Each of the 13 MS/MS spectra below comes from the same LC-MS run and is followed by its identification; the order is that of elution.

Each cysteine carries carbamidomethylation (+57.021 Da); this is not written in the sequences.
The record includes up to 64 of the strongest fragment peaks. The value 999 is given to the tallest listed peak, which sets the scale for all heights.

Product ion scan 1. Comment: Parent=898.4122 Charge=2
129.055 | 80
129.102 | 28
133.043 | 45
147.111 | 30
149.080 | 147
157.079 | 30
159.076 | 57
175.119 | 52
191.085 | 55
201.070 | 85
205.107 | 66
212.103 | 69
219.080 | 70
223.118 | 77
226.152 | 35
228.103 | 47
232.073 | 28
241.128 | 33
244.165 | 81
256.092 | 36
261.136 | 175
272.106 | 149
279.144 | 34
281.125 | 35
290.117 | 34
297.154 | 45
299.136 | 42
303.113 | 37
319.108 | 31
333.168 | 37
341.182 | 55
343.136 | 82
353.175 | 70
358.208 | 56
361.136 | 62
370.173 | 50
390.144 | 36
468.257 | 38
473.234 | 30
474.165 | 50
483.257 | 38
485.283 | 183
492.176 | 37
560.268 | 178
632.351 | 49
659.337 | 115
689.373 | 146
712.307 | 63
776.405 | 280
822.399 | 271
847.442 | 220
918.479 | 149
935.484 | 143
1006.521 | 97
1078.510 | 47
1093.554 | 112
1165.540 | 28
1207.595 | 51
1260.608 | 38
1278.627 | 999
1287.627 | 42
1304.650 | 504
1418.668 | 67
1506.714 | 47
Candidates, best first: {"MSASDPNSAIYVSDNPK": "99%"}
Ions assigned: 129.102: y1-H2O; 147.111: y1; 191.085: a2; 201.070: b2-H2O; 219.080: b2; 244.165: y2; 272.106: b3-H2O; 281.125: int(PNS-H2O); 290.117: b3; 299.136: int(PNS); 341.182: y3-NH3; 358.208: y3; 361.136: int(SASD); 370.173: int(PNSA); 473.234: y4; 474.165: b5-H2O; 483.257: int(PNSAI); 492.176: b5; 560.268: y5; 659.337: y6; 822.399: y7; 935.484: y8; 1006.521: y9; 1093.554: y10; 1207.595: y11; 1287.627: y12-NH3; 1304.650: y12; 1506.714: y14

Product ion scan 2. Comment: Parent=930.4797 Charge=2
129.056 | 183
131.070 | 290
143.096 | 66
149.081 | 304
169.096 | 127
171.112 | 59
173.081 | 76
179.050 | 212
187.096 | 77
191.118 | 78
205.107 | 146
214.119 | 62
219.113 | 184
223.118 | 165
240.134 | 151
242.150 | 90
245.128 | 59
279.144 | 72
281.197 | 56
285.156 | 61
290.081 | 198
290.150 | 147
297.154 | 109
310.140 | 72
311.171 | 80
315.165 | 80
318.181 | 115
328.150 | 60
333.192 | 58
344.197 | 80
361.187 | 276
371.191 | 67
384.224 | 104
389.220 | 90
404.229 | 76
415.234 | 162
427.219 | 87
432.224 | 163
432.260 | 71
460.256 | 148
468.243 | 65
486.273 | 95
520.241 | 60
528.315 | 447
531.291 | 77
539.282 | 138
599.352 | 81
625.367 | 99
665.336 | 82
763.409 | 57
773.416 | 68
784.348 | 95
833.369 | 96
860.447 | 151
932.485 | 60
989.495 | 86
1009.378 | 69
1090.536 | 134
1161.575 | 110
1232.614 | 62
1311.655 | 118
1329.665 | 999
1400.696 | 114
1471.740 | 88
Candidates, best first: {"FAVAAAPAATESSSAPAAAAK": "99%"}
Ions assigned: 191.118: a2; 214.119: int(AAA); 219.113: b2; 240.134: int(AAP); 242.150: int(AVA); 285.156: int(AAAA); 311.171: int(AAAP); 318.181: b3; 389.220: b4; 432.260: a5; 460.256: b5; 528.315: y6; 531.291: b6; 599.352: y7; 665.336: y15++; 773.416: y9; 860.447: y10; 989.495: y11; 1090.536: y12; 1161.575: y13; 1232.614: y14; 1311.655: y15-H2O; 1329.665: y15; 1400.696: y16; 1471.740: y17

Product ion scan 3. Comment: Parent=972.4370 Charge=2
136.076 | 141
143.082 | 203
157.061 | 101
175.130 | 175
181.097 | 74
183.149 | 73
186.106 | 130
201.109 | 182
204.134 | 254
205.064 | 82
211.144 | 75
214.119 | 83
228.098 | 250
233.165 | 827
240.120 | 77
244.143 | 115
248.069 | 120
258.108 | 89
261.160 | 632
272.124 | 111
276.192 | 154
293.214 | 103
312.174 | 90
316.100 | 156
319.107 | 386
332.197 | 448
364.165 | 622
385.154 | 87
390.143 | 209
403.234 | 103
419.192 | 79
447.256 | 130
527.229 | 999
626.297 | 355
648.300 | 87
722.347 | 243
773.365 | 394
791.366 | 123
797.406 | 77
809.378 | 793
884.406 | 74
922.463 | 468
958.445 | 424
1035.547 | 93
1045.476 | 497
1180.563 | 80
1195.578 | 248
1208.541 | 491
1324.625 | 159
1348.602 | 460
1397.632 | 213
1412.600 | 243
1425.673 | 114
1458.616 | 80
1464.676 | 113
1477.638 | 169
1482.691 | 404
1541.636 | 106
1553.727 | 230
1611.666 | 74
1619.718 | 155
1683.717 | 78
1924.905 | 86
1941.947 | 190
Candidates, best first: {"FIAAEGM[+15.9949]YSGQFVYCGK": "99%"}
Ions assigned: 136.076: immonium Y; 143.082: int(AA); 204.134: y2; 205.064: int(GM[+15.9949]); 233.165: a2; 258.108: int(AEG); 261.160: b2; 272.124: int(AAE); 332.197: b3; 364.165: y3; 403.234: b4; 527.229: y4; 626.297: y5; 773.365: y6; 958.445: y8; 1045.476: y9; 1208.541: y10; 1348.602: y12-CH4SO; 1412.600: y12; 1477.638: y13-CH4SO; 1541.636: y13; 1619.718: y15-CH4SO; 1683.717: y15

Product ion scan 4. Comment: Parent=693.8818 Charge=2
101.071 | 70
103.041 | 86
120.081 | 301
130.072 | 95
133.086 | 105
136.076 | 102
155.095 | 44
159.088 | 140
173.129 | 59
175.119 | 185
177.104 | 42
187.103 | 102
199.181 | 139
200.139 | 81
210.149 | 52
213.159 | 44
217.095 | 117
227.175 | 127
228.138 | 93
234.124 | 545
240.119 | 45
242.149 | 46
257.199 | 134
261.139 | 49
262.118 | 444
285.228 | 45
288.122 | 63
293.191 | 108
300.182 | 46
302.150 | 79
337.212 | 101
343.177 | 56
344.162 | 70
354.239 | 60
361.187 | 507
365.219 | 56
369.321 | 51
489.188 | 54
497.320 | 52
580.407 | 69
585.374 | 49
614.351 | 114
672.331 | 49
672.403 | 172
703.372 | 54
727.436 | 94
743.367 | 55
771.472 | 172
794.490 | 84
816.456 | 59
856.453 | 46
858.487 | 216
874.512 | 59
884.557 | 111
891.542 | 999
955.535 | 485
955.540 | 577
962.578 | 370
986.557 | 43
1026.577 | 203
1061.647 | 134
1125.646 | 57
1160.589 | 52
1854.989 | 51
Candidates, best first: {"NFVAPPNM[+15.9949]IVIR": "90%"}
Ions assigned: 120.081: immonium F; 175.119: y1; 234.124: a2; 262.118: b2; 343.177: b3-H2O; 344.162: b3-NH3; 361.187: b3; 365.219: int(VAPP); 794.490: y7-CH4SO; 858.487: y7; 891.542: y8-CH4SO; 955.540: y8; 962.578: y9-CH4SO; 1026.577: y9; 1061.647: y10-CH4SO; 1125.646: y10

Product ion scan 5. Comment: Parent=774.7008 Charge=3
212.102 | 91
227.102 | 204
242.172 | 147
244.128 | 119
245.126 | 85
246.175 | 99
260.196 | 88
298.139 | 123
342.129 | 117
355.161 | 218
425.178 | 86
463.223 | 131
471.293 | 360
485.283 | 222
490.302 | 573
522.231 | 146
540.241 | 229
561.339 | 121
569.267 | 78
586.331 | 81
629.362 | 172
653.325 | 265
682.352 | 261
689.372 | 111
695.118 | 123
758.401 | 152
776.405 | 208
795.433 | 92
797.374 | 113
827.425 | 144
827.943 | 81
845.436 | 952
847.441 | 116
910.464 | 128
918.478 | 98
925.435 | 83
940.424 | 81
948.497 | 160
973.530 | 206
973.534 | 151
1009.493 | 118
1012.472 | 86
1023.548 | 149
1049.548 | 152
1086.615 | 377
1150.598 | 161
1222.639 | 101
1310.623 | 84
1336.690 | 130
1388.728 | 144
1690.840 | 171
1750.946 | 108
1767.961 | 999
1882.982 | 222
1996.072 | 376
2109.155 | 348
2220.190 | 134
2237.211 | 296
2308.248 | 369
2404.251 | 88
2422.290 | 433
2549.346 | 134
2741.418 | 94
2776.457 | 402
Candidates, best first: {"HSDSIISNASCTTNCLAPFVK": "90%"}
Ions assigned: 463.223: b9++; 490.302: y4; 522.231: b5-H2O; 540.241: b5; 561.339: y5; 653.325: b6; 925.435: b9; 948.497: y8; 1012.472: b10; 1049.548: y9; 1150.598: y10; 1310.623: y11

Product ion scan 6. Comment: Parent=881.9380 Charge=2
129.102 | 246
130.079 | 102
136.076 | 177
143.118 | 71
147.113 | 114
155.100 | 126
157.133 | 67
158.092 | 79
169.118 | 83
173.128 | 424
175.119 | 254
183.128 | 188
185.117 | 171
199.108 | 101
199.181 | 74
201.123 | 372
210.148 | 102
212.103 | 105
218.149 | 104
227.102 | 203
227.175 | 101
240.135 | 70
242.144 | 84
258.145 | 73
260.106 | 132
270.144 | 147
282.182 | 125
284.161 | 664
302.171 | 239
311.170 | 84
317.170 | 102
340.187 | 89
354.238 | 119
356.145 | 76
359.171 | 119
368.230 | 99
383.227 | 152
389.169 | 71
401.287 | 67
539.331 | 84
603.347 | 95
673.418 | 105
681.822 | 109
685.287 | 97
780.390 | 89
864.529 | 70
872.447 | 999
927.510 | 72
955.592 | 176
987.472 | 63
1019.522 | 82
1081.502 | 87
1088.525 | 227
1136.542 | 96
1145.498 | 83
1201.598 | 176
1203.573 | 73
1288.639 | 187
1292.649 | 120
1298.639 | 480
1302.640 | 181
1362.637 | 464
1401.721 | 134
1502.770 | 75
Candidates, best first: {"SLTVPELTQQM[+15.9949]WDAK": "85%"}
Ions assigned: 129.102: y1-H2O; 147.113: y1; 173.128: a2; 201.123: b2; 218.149: y2; 284.161: b3-H2O; 302.171: b3; 340.187: int(PEL); 383.227: b4-H2O; 681.822: y11++; 1136.542: y9; 1298.639: y11-CH4SO; 1362.637: y11

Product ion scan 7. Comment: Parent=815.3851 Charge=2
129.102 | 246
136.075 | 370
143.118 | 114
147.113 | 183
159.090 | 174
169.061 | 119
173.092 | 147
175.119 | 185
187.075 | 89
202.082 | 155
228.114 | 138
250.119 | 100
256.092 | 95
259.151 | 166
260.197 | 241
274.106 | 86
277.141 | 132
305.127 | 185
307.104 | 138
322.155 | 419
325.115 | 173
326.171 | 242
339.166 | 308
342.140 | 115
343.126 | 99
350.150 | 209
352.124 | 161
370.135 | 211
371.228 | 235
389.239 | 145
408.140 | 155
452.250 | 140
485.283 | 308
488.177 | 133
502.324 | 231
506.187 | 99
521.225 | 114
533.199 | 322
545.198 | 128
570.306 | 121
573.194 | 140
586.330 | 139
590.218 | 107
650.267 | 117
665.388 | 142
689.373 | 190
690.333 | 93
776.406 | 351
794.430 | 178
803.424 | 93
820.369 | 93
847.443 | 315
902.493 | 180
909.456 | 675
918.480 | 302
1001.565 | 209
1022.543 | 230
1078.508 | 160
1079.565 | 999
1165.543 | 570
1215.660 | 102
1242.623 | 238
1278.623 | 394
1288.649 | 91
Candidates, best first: {"EGSNYGIDEYLELK": "99%"}
Ions assigned: 129.102: y1-H2O; 136.075: immonium Y; 147.113: y1; 169.061: b2-H2O; 256.092: b3-H2O; 260.197: y2; 274.106: b3; 370.135: b4-H2O; 371.228: y3-H2O; 389.239: y3; 408.140: int(DEY); 502.324: y4; 521.225: int(IDEY); 533.199: b5-H2O; 590.218: b6-H2O; 665.388: y5; 794.430: y6; 909.456: y7; 1022.543: y8; 1079.565: y9; 1242.623: y10
Probably mixed in: DSPLDVVVINDTGGVK (2+), giving 803.424: y8; 902.493: y9; 1001.565: y10; 1215.660: y12

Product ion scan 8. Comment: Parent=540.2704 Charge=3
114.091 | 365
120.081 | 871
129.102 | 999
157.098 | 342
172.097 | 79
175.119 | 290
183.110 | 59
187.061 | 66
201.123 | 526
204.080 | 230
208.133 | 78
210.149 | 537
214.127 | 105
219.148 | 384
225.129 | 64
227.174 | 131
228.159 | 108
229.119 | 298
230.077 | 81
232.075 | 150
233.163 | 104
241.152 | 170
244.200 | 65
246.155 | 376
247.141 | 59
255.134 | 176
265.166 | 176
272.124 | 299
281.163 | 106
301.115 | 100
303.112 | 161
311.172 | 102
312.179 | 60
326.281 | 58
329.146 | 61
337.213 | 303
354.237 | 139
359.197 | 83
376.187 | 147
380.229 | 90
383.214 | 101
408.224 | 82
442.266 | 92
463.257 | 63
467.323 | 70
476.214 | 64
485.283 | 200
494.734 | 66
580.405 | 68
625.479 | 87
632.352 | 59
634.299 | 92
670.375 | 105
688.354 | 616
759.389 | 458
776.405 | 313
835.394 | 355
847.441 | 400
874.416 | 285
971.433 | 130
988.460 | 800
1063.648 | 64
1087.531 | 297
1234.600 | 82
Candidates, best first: {"GVDIFVNDAFGTAHR": "99%"}
Ions assigned: 120.081: immonium F; 129.102: a2; 157.098: b2; 175.119: y1; 201.123: int(DI-CO); 229.119: int(DI); 230.077: int(ND); 272.124: b3; 301.115: int(NDA); 312.179: y2; 329.146: int(VND); 376.187: int(DIF); 383.214: y3; 476.214: int(FVND); 494.734: y9++; 688.354: y6; 759.389: y7; 874.416: y8; 971.433: y9-NH3; 988.460: y9; 1087.531: y10; 1234.600: y11

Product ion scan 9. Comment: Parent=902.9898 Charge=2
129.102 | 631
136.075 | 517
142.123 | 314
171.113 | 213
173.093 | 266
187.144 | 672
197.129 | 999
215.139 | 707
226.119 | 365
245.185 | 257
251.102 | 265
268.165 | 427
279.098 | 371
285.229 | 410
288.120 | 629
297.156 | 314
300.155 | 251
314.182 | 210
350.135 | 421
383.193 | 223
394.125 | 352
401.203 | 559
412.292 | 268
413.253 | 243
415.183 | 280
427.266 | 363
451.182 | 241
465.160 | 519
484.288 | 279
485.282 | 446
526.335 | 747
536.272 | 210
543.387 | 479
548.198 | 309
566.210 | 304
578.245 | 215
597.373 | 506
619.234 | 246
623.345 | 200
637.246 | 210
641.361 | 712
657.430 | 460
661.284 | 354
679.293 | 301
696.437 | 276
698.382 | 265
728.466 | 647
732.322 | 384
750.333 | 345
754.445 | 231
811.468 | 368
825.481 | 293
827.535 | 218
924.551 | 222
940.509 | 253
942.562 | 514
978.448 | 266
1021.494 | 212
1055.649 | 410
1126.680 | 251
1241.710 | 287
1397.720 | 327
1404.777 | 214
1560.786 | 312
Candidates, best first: {"LTADYDALDVANKIGII": "99%"}
Ions assigned: 136.075: immonium Y; 171.113: int(VA); 173.093: int(TA); 187.144: a2; 197.129: b2-H2O; 215.139: b2; 245.185: y2; 251.102: int(DY-CO); 268.165: b3-H2O; 279.098: int(DY); 288.120: int(TAD); 300.155: int(DAL); 314.182: int(ANK); 350.135: int(ADY); 383.193: b4-H2O; 394.125: int(DYD); 401.203: b4; 412.292: int(KIGI); 413.253: int(VANK); 415.183: int(DALD); 427.266: int(ANKI); 451.182: int(TADY); 465.160: int(ADYD); 543.387: y5; 657.430: y6; 661.284: b6-H2O; 679.293: b6; 728.466: y7; 732.322: b7-H2O; 750.333: b7; 827.535: y8; 924.551: y9-H2O; 942.562: y9; 978.448: b9; 1055.649: y10; 1126.680: y11; 1241.710: y12; 1404.777: y13; 1560.786: b15

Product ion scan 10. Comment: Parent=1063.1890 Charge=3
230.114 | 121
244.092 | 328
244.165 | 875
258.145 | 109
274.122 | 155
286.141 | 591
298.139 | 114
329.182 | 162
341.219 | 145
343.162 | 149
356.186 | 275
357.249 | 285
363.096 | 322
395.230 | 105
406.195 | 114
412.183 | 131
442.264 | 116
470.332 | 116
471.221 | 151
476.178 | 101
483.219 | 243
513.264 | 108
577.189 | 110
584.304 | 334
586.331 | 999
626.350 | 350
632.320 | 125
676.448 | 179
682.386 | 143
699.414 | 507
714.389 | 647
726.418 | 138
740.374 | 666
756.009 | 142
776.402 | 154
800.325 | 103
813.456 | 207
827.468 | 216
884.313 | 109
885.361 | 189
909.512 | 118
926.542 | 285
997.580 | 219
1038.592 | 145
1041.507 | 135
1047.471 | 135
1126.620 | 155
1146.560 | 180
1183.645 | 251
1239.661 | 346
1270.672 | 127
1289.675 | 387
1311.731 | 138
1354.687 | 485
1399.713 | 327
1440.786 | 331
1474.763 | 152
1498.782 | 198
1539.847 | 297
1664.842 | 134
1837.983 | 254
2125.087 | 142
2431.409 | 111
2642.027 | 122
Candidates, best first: {"SLSYNPAENAVLLCSDVDGGSYELYIIPK": "90%"}
Ions assigned: 244.165: y2; 357.249: y3; 470.332: y4; 1038.592: y8; 1047.471: b10; 1239.661: y11; 1354.687: y12

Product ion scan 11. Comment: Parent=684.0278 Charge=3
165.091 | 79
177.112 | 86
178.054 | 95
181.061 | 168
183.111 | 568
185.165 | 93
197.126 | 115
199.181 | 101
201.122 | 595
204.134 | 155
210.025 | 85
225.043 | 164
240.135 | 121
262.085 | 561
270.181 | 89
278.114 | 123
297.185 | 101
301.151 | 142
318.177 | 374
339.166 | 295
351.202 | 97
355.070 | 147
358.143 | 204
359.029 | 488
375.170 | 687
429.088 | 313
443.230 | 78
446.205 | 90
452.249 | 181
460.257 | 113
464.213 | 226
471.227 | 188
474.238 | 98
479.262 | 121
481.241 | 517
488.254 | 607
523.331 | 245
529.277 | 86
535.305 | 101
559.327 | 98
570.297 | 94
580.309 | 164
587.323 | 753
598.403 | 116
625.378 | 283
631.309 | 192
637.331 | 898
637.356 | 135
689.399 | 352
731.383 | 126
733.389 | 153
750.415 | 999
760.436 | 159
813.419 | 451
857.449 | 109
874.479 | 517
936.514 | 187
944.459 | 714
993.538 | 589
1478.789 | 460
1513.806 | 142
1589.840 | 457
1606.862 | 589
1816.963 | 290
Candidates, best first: {"NM[+15.9949]IIVPEMIGSVIGVYNGK": "99%"}
Ions assigned: 204.134: y2; 262.085: b2; 270.181: int(VIG); 278.114: int(YN); 301.151: y3-NH3; 318.177: y3; 358.143: b3-NH3; 375.170: b3; 460.257: a4; 464.213: y4-NH3; 471.227: b4-NH3; 481.241: y4; 488.254: b4; 559.327: a5; 570.297: b5-NH3; 580.309: y5; 587.323: b5; 637.331: y6; 733.389: y7-NH3; 750.415: y7; 813.419: b7; 936.514: y9; 944.459: b8; 993.538: y10

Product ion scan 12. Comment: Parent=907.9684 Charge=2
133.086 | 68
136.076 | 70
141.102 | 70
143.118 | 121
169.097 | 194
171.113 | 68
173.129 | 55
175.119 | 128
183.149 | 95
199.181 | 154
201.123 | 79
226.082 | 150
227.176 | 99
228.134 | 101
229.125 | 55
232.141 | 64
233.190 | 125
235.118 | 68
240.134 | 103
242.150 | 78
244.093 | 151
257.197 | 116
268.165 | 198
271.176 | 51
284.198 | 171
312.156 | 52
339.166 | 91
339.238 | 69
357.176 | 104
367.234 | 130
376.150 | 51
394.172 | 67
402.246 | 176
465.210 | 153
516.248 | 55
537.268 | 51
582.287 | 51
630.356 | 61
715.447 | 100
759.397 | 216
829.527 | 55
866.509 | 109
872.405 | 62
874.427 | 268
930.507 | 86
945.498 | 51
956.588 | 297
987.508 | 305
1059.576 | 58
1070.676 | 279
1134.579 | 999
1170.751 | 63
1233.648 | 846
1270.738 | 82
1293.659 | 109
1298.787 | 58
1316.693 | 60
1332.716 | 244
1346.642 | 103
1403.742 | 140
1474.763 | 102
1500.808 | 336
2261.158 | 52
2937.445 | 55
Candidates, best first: {"ENAPAVVFIDELDAVGR": "99%"}
Ions assigned: 141.102: int(AP-CO); 143.118: int(AV-CO); 169.097: int(AP); 171.113: int(AV); 175.119: y1; 226.082: b2-H2O; 228.134: int(AVG); 232.141: y2; 240.134: int(APA); 244.093: b2; 268.165: int(PAV); 367.234: int(PAVV); 394.172: b4-H2O; 402.246: y4; 465.210: b5-H2O; 582.287: b6; 630.356: y6; 759.397: y7; 874.427: y8; 987.508: y9; 1134.579: y10; 1233.648: y11; 1332.716: y12; 1403.742: y13; 1500.808: y14

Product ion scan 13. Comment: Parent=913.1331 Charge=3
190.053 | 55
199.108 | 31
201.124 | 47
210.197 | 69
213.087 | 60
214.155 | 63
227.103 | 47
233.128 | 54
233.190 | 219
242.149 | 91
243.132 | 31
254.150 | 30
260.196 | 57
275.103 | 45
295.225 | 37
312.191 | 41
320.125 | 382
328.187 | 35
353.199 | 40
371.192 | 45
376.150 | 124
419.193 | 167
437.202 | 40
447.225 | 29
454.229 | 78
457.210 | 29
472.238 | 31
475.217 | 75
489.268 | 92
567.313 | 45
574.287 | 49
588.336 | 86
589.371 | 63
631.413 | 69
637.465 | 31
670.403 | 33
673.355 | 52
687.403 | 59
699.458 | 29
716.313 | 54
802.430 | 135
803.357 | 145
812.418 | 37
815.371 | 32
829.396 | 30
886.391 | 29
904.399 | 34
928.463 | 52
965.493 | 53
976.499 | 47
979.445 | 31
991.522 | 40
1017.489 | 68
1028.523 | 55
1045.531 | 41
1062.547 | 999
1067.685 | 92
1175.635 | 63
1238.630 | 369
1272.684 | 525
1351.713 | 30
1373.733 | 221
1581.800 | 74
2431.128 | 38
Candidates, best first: {"DGFVLDSSTLETVTPIPYDVVNDLK": "99%"}
Ions assigned: 199.108: int(TP); 201.124: int(TV); 243.132: int(LE); 260.196: y2; 312.191: int(TPI); 320.125: b3; 328.187: int(VLD); 376.150: int(PYD); 419.193: b4; 472.238: y4-NH3; 475.217: int(PYDV); 489.268: y4; 574.287: int(PYDVV); 588.336: y5; 687.403: y6; 802.430: y7; 803.357: b8-H2O; 904.399: b9-H2O; 965.493: y8; 1017.489: b10-H2O; 1062.547: y9; 1175.635: y10; 1272.684: y11; 1373.733: y12

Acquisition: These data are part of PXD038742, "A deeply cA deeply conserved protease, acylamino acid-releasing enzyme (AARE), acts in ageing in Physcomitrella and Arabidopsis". The study examines the role of acylamino acid-releasing enzymes (AARE), proteases acting on oxidized proteins, in plant ageing in the moss Physcomitrella and in Arabidopsis. Proteomics here covers immunoprecipitations of Citrine-tagged PpAARE isoforms from Physcomitrella protonema to identify the tagged protein and its interaction partners, including other AARE isoforms. Protonema extracts; anti-GFP (GFP-Trap) immunoprecipitation of Citrine-tagged AARE; SDS-PAGE band excision or on-bead trypsin digestion, C18 StageTips; nanoLC-MS/MS on Orbitrap Q Exactive Plus; Mascot and MaxQuant label-free quantification. Recorded for this sample: organism: Physcomitrella patens. The proteins were cleaved with trypsin.